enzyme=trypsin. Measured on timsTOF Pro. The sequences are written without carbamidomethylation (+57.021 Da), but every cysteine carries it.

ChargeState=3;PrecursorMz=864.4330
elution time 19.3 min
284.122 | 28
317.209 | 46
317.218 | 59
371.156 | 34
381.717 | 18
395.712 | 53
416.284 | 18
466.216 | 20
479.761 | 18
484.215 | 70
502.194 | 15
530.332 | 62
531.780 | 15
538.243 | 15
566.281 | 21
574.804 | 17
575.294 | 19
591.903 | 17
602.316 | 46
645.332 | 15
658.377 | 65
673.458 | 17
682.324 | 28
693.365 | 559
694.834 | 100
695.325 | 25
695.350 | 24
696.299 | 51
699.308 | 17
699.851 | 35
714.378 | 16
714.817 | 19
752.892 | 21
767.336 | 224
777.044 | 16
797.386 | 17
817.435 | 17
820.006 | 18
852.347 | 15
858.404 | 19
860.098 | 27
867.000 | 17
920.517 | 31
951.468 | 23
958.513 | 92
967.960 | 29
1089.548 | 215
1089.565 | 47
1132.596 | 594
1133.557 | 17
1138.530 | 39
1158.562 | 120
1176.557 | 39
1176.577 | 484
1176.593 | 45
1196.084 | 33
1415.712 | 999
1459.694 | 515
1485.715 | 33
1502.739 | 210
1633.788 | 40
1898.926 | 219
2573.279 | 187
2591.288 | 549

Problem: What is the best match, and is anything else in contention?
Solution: TVNGHAIPPAMSPDAPDYVQNVLGK (0.99)

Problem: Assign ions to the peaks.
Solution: 284.122 -> internal PDA; 317.218 -> y3; 371.156 -> internal SPDA; 395.712 -> b8++; 416.284 -> y4; 479.761 -> b10++; 530.332 -> y5; 602.316 -> y11++; 658.377 -> y6; 693.365 -> b7; 694.834 -> b14++; 699.851 -> y13-NH3++; 920.517 -> y8; 958.513 -> b10; 1089.548 -> b11; 1132.596 -> y10; 1158.562 -> b12-H2O; 1176.577 -> b12; 1196.084 -> y23++; 1415.712 -> y13; 1459.694 -> b15; 1485.715 -> y14-NH3; 1502.739 -> y14; 1633.788 -> y15; 1898.926 -> y18; 2591.288 -> parent

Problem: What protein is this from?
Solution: Pyruvate flavodoxin/ferredoxin oxidoreductase domain protein (Amuc_0799, B2UQ98), residues 634 to 658.

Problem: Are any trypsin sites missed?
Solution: Zero missed sites.

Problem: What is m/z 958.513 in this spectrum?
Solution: m/z 958.513, ion b10, the first 10 residues (TVNGHAIPPA), charge 1+.

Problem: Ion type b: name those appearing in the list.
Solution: b7, b8, b10, b11, b12, b14 and b15.